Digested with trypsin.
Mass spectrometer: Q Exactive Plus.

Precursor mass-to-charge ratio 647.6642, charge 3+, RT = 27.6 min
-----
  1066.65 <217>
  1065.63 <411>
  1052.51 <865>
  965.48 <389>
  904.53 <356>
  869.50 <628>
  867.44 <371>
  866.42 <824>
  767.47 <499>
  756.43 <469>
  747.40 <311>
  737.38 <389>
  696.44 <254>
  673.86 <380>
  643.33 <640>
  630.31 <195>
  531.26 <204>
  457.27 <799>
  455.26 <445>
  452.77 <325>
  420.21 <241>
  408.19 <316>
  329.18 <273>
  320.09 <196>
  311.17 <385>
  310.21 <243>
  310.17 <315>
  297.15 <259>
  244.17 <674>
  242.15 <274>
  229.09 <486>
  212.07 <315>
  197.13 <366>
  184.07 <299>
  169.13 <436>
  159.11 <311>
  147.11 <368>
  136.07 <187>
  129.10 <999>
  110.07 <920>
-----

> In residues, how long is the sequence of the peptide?
A total of 17 residues.

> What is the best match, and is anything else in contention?
DGM(ox)KFPDMVHALKPNPK [secure]

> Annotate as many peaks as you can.
y1-H2O 129.10 | Imm-H 110.07 | y2 244.17 | y7 767.47 | y4 455.26 | y12++ 673.86 | y1 147.11 | y8 904.53 | y8++ 452.77 | y13++ 747.40 | y6 696.44 | b3 320.09
Probably co-isolated: AGISVEEANIYK [z=2] - b3 242.15 | y2 310.17 | b4 329.18 | y6 737.38 | y7 866.42